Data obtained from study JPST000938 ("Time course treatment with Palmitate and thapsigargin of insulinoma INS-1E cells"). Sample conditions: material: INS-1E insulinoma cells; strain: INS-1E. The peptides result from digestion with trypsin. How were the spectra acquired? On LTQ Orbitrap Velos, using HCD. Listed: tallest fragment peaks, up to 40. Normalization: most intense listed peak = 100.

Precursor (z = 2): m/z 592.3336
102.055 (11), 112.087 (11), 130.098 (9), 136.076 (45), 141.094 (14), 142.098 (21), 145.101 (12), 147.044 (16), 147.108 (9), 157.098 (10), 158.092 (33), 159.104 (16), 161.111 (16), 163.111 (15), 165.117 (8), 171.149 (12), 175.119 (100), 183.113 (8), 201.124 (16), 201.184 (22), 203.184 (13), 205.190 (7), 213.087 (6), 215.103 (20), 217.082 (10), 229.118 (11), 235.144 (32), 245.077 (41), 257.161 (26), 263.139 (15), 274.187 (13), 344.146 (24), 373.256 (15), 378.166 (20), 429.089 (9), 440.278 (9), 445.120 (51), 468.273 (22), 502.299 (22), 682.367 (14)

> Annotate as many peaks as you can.
175.12 -> y1 | 274.19 -> y2 | 373.26 -> y3 | 502.30 -> y4 | 468.27 -> b1 | 682.37 -> b3 | 158.09 -> y1-NH3 | 257.16 -> y2-NH3 | 440.28 -> a1 | 344.15 -> int(VDE) | 102.06 -> Imm-E | 112.09 -> Imm-R-NH3 | 136.08 -> Imm-Y

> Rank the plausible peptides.
(itraq8)-YVDEVVR 0.99

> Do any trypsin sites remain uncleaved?
No missed sites.